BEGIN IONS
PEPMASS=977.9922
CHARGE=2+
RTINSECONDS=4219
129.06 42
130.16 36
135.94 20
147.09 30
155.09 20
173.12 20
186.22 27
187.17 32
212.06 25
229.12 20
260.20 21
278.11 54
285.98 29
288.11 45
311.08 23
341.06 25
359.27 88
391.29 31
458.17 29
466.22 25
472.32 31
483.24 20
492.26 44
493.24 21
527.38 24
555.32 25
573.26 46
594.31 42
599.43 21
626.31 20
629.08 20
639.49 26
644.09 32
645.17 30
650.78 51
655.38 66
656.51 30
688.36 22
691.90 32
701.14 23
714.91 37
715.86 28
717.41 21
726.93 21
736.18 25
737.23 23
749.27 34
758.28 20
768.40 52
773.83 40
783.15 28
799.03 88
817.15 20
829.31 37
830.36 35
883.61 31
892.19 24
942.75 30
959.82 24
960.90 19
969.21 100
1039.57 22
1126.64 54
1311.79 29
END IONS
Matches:
1. ATGEVDAGKSGVDIYTLMK, probability 0.99
Formula: C84H139N21O30S; Precursor mass error: -1.0 ppm; Share of listed intensity explained: 57%; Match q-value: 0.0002; Protein match: DNA-directed RNA polymerase subunit beta (rpoB, A0ABU5LLR7); Protein positions: 755-773; Measured neutral mass: 1953.970 Da
Peaks accounted for:
- y1-H2O, 129.06
- imm. Y, 135.94
- y1, 147.09
- b2-H2O, 155.09
- b2, 173.12
- b3-H2O, 212.06
- y2-H2O, 260.20
- y2, 278.11
- b4-H2O, 341.06
- b4, 359.27
- y3, 391.29
- b5, 458.17
- y4, 492.26
- b6-H2O, 555.32
- b6, 573.26
- b13 2+, 594.31
- b7-H2O, 626.31
- y5, 655.38
- y5 isotope, 656.51
- y13 2+, 691.90
- y14 2+, 749.27
- y6, 768.40
- y15 2+, 799.03
- b9, 829.31
- y7, 883.61
- y17 2+, 892.19
- y18 2+, 942.75
- prec-H2O 2+, 969.21
- y9, 1039.57
- y10, 1126.64
- y12, 1311.79

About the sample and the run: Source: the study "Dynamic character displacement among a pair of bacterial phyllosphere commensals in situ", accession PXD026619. Species listed for the study: Rhizobium sp. Leaf68 and Sphingomonas sp. Leaf257. Digested with trypsin. Which instrument and fragmentation? Orbitrap Fusion and HCD. Fragment masses are of low resolution, good to about 0.5 m/z.